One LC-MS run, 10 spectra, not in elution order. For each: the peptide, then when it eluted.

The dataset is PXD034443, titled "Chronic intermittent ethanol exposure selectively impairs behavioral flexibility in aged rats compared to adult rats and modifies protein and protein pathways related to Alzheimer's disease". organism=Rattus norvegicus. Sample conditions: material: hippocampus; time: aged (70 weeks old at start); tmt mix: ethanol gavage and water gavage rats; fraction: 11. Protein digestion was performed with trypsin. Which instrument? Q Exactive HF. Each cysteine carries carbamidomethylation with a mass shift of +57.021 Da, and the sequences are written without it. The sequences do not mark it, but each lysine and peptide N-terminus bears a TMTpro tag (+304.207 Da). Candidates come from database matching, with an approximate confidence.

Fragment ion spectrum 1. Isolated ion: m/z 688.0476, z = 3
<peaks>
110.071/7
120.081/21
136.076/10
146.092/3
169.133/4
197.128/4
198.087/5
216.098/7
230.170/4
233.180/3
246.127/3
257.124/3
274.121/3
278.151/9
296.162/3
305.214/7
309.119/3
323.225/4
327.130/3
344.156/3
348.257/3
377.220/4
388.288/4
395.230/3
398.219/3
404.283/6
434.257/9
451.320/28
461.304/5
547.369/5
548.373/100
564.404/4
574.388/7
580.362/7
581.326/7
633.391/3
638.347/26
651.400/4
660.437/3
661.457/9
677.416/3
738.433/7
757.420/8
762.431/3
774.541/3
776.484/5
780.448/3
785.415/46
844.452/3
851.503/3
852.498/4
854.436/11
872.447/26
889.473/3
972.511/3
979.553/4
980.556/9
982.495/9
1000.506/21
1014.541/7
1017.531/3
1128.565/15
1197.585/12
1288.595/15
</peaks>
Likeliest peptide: EFGFSQQCLLPK
Confidence in the match: 0.99
Peak identities:
| m/z | ion |
|---|---|
| 120.081 | immonium F |
| 198.087 | int. SQ-H2O |
| 216.098 | int. SQ |
| 246.127 | int. CL-CO |
| 257.124 | int. QQ |
| 274.121 | int. CL |
| 305.214 | whole tag |
| 344.156 | int. SQQ |
| 434.257 | b1+ |
| 451.320 | y1+ |
| 548.373 | y2+ |
| 581.326 | b2+ |
| 638.347 | b3+ |
| 661.457 | y3+ |
| 757.420 | a4+ |
| 774.541 | y4+ |
| 785.415 | b4+ |
| 844.452 | a5+ |
| 854.436 | b5-H2O+ |
| 872.447 | b5+ |
| 972.511 | a6+ |
| 982.495 | b6-H2O+ |
| 1000.506 | b6+ |
| 1128.565 | b7+ |
| 1288.595 | b8+ |
Eluted at 81.0 min

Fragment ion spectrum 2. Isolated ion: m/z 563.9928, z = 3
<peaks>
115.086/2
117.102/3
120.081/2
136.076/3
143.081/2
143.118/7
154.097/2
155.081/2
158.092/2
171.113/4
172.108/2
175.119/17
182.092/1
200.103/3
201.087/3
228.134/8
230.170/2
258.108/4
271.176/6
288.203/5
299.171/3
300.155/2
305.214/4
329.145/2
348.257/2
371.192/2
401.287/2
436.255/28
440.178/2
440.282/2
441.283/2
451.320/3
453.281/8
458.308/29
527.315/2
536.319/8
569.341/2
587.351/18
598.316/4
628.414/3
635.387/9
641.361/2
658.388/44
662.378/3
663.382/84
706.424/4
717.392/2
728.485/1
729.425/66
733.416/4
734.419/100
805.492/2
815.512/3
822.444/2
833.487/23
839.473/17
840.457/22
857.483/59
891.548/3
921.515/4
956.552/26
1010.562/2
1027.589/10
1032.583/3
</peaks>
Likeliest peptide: MQVAVQAAEGLLR
Confidence in the match: 0.99
Peak identities:
| m/z | ion |
|---|---|
| 115.086 | int. AA-CO |
| 143.081 | int. AA |
| 143.118 | int. VA-CO |
| 158.092 | y1-NH3+ |
| 171.113 | int. VA |
| 172.108 | int. QA-CO |
| 175.119 | y1+ |
| 200.103 | int. QA |
| 201.087 | int. AE |
| 228.134 | int. QV |
| 258.108 | int. AEG |
| 271.176 | y2-NH3+ |
| 288.203 | y2+ |
| 299.171 | int. QVA |
| 300.155 | int. EGL |
| 305.214 | whole tag |
| 329.145 | int. AAEG |
| 371.192 | int. AEGL |
| 401.287 | y3+ |
| 436.255 | b1+ |
| 441.283 | y4-NH3+ |
| 458.308 | y4+ |
| 536.319 | a2+ |
| 569.341 | y5-H2O+ |
| 587.351 | y5+ |
| 635.387 | a3+ |
| 641.361 | y6-NH3+ |
| 658.388 | y6+ |
| 663.382 | b3+ |
| 706.424 | a4+ |
| 717.392 | b4-NH3+ |
| 729.425 | y7+ |
| 734.419 | b4+ |
| 805.492 | a5+ |
| 833.487 | b5+ |
| 839.473 | y8-H2O+ |
| 840.457 | y8-NH3+ |
| 857.483 | y8+ |
| 956.552 | y9+ |
| 1010.562 | y10-NH3+ |
| 1027.589 | y10+ |
| 1032.583 | b7+ |
Eluted at 90.3 min

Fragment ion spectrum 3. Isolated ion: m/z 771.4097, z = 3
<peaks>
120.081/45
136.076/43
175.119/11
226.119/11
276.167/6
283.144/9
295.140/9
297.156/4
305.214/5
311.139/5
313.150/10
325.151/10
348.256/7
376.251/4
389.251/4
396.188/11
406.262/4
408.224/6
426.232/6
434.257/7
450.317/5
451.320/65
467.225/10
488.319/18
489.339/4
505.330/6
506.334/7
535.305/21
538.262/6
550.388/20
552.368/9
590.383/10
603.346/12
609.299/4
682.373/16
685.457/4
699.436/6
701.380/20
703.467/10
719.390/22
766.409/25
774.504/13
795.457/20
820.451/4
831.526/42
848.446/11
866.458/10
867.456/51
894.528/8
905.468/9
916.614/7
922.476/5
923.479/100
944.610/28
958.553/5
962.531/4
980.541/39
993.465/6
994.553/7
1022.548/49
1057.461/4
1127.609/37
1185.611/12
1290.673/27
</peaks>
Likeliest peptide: ETPSFGVYFLTYDVLTR
Confidence in the match: 0.99
Peak identities:
| m/z | ion |
|---|---|
| 120.081 | immonium F |
| 136.076 | immonium Y |
| 175.119 | y1+ |
| 276.167 | y2+ |
| 283.144 | int. YF-CO |
| 305.214 | whole tag |
| 311.139 | int. YF |
| 389.251 | y3+ |
| 406.262 | a1+ |
| 434.257 | b1+ |
| 488.319 | y4+ |
| 535.305 | b2+ |
| 603.346 | y5+ |
| 701.380 | b4-H2O+ |
| 719.390 | b4+ |
| 766.409 | y6+ |
| 848.446 | b5-H2O+ |
| 866.458 | b5+ |
| 867.456 | y7+ |
| 905.468 | b6-H2O+ |
| 923.479 | b6+ |
| 962.531 | y8-H2O+ |
| 980.541 | y8+ |
| 994.553 | a7+ |
| 1022.548 | b7+ |
| 1127.609 | y9+ |
| 1185.611 | b8+ |
| 1290.673 | y10+ |
Eluted at 102.1 min

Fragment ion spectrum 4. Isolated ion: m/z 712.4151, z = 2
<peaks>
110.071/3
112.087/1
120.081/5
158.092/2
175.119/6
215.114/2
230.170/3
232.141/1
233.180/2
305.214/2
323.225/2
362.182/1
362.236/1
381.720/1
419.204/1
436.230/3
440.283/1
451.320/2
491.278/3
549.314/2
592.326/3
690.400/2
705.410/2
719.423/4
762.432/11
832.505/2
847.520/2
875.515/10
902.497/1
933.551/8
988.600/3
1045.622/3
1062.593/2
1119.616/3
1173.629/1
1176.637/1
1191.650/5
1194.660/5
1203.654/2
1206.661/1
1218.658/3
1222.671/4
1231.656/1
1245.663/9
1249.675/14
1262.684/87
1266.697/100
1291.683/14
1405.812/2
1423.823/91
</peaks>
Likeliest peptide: GETLGLIGFGR
Confidence in the match: 0.99
Peak identities:
| m/z | ion |
|---|---|
| 112.087 | immonium R-NH3 |
| 120.081 | immonium F |
| 158.092 | y1-NH3+ |
| 175.119 | y1+ |
| 215.114 | y2-NH3+ |
| 232.141 | y2+ |
| 305.214 | whole tag |
| 362.182 | y3-NH3+ |
| 362.236 | b1+ |
| 419.204 | y4-NH3+ |
| 436.230 | y4+ |
| 491.278 | b2+ |
| 549.314 | y5+ |
| 592.326 | b3+ |
| 705.410 | b4+ |
| 719.423 | y7+ |
| 762.432 | b5+ |
| 832.505 | y8+ |
| 847.520 | a6+ |
| 875.515 | b6+ |
| 933.551 | y9+ |
| 988.600 | b7+ |
| 1045.622 | b8+ |
| 1062.593 | y10+ |
| 1423.823 | precursor+ |
Eluted at 78.8 min

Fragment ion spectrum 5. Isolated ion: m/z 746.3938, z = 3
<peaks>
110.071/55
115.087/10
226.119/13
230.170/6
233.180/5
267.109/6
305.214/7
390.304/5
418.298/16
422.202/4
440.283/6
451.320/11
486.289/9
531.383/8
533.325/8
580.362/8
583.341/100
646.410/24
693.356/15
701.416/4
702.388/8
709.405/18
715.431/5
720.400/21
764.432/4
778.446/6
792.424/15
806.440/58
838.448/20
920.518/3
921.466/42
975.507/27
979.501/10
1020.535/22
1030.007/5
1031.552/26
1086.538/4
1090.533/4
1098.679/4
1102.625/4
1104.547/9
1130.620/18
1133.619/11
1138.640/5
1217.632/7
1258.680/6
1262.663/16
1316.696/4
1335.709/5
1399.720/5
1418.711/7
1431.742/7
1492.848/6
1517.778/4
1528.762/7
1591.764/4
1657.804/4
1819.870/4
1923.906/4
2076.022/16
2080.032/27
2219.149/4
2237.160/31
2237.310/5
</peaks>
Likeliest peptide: IDCVEVLEHEEEK
Confidence in the match: 0.99
Peak identities:
| m/z | ion |
|---|---|
| 110.071 | immonium H |
| 305.214 | whole tag |
| 390.304 | a1+ |
| 418.298 | b1+ |
| 451.320 | y1+ |
| 533.325 | b2+ |
| 580.362 | y2+ |
| 693.356 | b3+ |
| 709.405 | y3+ |
| 764.432 | a4+ |
| 792.424 | b4+ |
| 838.448 | y4+ |
| 921.466 | b5+ |
| 975.507 | y5+ |
| 1020.535 | b6+ |
| 1086.538 | y6-H2O+ |
| 1104.547 | y6+ |
| 1133.619 | b7+ |
| 1217.632 | y7+ |
| 1262.663 | b8+ |
| 1316.696 | y8+ |
| 1399.720 | b9+ |
| 1528.762 | b10+ |
| 1657.804 | b11+ |
| 1819.870 | y12+ |
| 2237.160 | precursor+ |
Eluted at 63.3 min

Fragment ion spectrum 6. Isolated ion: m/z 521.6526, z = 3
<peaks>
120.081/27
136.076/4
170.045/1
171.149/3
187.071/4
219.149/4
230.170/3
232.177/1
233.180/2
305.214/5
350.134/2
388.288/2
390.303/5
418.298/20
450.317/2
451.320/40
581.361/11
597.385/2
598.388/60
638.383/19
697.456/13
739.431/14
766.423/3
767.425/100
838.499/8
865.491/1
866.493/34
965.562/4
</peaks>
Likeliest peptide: IYGEVVFK
Confidence in the match: 0.99
Peak identities:
| m/z | ion |
|---|---|
| 120.081 | immonium F |
| 136.076 | immonium Y |
| 187.071 | int. GE |
| 305.214 | whole tag |
| 350.134 | int. YGE |
| 390.303 | a1+ |
| 418.298 | b1+ |
| 451.320 | y1+ |
| 581.361 | b2+ |
| 598.388 | y2+ |
| 638.383 | b3+ |
| 697.456 | y3+ |
| 739.431 | a4+ |
| 767.425 | b4+ |
| 838.499 | a5+ |
| 866.493 | b5+ |
| 965.562 | b6+ |
Eluted at 76.0 min

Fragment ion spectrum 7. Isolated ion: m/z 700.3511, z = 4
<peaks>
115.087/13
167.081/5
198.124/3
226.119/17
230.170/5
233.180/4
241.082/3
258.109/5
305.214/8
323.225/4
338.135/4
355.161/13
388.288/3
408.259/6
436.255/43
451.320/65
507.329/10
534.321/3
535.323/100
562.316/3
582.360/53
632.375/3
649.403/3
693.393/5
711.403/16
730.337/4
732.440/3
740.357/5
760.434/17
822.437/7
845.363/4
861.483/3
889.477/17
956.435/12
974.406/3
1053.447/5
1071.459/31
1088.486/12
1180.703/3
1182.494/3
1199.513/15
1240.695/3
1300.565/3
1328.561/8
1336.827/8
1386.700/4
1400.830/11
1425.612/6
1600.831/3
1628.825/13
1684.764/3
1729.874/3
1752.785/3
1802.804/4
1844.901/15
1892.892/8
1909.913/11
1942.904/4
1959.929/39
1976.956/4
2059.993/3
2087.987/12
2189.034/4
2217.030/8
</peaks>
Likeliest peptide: MVPQEPEDRLETDDQEMK
Confidence in the match: 0.99
Peak identities:
| m/z | ion |
|---|---|
| 198.124 | int. PQ-CO |
| 226.119 | int. PQ |
| 258.109 | int. QE |
| 305.214 | whole tag |
| 355.161 | int. PQE |
| 408.259 | a1+ |
| 436.255 | b1+ |
| 451.320 | y1+ |
| 507.329 | a2+ |
| 535.323 | b2+ |
| 582.360 | y2+ |
| 632.375 | b3+ |
| 693.393 | y3-H2O+ |
| 711.403 | y3+ |
| 732.440 | a4+ |
| 740.357 | int. PEDRLE |
| 760.434 | b4+ |
| 822.437 | y4-NH3+ |
| 861.483 | a5+ |
| 889.477 | b5+ |
| 1386.700 | b9+ |
| 1600.831 | a11+ |
| 1628.825 | b11+ |
| 1729.874 | b12+ |
| 1844.901 | b13+ |
| 1892.892 | y13-NH3+ |
| 1909.913 | y13+ |
| 1942.904 | b14-NH3+ |
| 1959.929 | b14+ |
| 2059.993 | a15+ |
| 2087.987 | b15+ |
| 2189.034 | a16+ |
| 2217.030 | b16+ |
Eluted at 55.5 min

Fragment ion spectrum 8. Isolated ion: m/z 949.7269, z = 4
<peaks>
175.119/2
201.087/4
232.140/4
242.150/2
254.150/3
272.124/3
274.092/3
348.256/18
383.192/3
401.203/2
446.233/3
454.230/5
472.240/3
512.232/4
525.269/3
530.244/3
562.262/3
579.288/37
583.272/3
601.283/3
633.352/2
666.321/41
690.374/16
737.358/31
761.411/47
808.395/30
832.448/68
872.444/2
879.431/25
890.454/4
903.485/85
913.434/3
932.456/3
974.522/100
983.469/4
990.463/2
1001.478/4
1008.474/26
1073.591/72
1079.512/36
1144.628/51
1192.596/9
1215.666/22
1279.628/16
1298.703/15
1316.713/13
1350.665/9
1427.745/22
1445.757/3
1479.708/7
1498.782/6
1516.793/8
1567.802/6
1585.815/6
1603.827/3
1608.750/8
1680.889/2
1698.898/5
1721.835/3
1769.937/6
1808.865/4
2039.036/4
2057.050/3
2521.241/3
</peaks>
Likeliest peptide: AEAGGAAAAVAATEASLAEASLEEASLAEAAASPSYGR
Confidence in the match: 0.99
Peak identities:
| m/z | ion |
|---|---|
| 175.119 | y1+ |
| 201.087 | int. EA |
| 232.140 | y2+ |
| 242.150 | int. AAV |
| 272.124 | int. AEA |
| 348.256 | a1+ |
| 401.203 | int. EASL |
| 562.262 | y5-NH3+ |
| 579.288 | y5+ |
| 633.352 | b4+ |
| 666.321 | y6+ |
| 690.374 | b5+ |
| 737.358 | y7+ |
| 761.411 | b6+ |
| 808.395 | y8+ |
| 832.448 | b7+ |
| 879.431 | y9+ |
| 903.485 | b8+ |
| 974.522 | b9+ |
| 990.463 | y10-H2O+ |
| 1008.474 | y10+ |
| 1073.591 | b10+ |
| 1079.512 | y11+ |
| 1144.628 | b11+ |
| 1192.596 | y12+ |
| 1215.666 | b12+ |
| 1279.628 | y13+ |
| 1298.703 | b13-H2O+ |
| 1316.713 | b13+ |
| 1350.665 | y14+ |
| 1427.745 | b14-H2O+ |
| 1445.757 | b14+ |
| 1479.708 | y15+ |
| 1498.782 | b15-H2O+ |
| 1516.793 | b15+ |
| 1585.815 | b16-H2O+ |
| 1603.827 | b16+ |
| 1608.750 | y16+ |
| 1698.898 | b17-H2O+ |
| 1721.835 | y17+ |
| 1769.937 | b18-H2O+ |
| 1808.865 | y18+ |
| 2057.050 | b21-H2O+ |
Eluted at 104.7 min

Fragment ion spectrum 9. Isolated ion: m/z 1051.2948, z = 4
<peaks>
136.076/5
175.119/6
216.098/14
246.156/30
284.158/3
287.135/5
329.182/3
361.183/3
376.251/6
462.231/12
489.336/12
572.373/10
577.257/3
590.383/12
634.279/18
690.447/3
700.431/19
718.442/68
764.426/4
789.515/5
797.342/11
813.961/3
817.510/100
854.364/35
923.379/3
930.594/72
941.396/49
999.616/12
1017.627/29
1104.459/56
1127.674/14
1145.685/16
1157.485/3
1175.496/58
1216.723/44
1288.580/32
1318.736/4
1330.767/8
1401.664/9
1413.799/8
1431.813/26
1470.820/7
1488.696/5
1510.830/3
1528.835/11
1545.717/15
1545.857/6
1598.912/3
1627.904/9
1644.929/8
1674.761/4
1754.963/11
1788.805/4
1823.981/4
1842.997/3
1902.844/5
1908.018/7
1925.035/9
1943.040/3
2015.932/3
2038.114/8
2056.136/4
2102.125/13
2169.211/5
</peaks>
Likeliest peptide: ALTQVLSQANTGGVQSTLLLNNEGSLLAYSGYGDTDAR
Confidence in the match: 0.99
Peak identities:
| m/z | ion |
|---|---|
| 136.076 | immonium Y |
| 175.119 | y1+ |
| 216.098 | int. SQ |
| 246.156 | y2+ |
| 287.135 | int. SQA |
| 329.182 | int. TQV |
| 361.183 | y3+ |
| 376.251 | b1+ |
| 462.231 | y4+ |
| 489.336 | b2+ |
| 572.373 | b3-H2O+ |
| 577.257 | y5+ |
| 590.383 | b3+ |
| 634.279 | y6+ |
| 690.447 | a4+ |
| 700.431 | b4-H2O+ |
| 718.442 | b4+ |
| 789.515 | a5+ |
| 797.342 | y7+ |
| 817.510 | b5+ |
| 854.364 | y8+ |
| 923.379 | y9-H2O+ |
| 930.594 | b6+ |
| 941.396 | y9+ |
| 999.616 | b7-H2O+ |
| 1017.627 | b7+ |
| 1104.459 | y10+ |
| 1127.674 | b8-H2O+ |
| 1145.685 | b8+ |
| 1157.485 | y11-H2O+ |
| 1175.496 | y11+ |
| 1216.723 | b9+ |
| 1288.580 | y12+ |
| 1330.767 | b10+ |
| 1401.664 | y13+ |
| 1413.799 | b11-H2O+ |
| 1431.813 | b11+ |
| 1470.820 | b12-H2O+ |
| 1488.696 | y14+ |
| 1528.835 | b13-NH3+ |
| 1545.717 | y15+ |
| 1545.857 | b13+ |
| 1627.904 | b14-NH3+ |
| 1644.929 | b14+ |
| 1674.761 | y16+ |
| 1754.963 | b15-H2O+ |
| 1788.805 | y17+ |
| 1842.997 | b16-NH3+ |
| 1902.844 | y18+ |
| 1943.040 | b17-H2O+ |
| 2015.932 | y19+ |
| 2056.136 | b18-H2O+ |
| 2169.211 | b19-H2O+ |
Eluted at 100.3 min

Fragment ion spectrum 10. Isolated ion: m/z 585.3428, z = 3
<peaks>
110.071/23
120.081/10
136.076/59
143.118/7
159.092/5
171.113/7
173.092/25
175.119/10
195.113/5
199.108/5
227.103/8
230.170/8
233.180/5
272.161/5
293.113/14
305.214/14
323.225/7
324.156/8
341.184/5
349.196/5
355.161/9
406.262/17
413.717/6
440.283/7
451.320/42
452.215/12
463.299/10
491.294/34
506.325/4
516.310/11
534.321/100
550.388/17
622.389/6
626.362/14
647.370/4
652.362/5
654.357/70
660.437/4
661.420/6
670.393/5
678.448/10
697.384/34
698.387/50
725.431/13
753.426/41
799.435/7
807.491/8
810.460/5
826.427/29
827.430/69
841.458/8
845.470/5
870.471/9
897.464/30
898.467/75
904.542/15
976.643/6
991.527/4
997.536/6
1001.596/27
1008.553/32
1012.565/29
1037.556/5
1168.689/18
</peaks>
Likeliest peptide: WYVPPEQVK
Confidence in the match: 0.99
Peak identities:
| m/z | ion |
|---|---|
| 136.076 | immonium Y |
| 159.092 | immonium W |
| 305.214 | whole tag |
| 324.156 | int. PPE |
| 355.161 | int. PEQ |
| 451.320 | y1+ |
| 452.215 | int. PPEQ |
| 463.299 | a1+ |
| 491.294 | b1+ |
| 550.388 | y2+ |
| 626.362 | a2+ |
| 654.357 | b2+ |
| 660.437 | y3-H2O+ |
| 661.420 | y3-NH3+ |
| 678.448 | y3+ |
| 725.431 | a3+ |
| 753.426 | b3+ |
| 807.491 | y4+ |
| 904.542 | y5+ |
| 1001.596 | y6+ |
Eluted at 69.7 min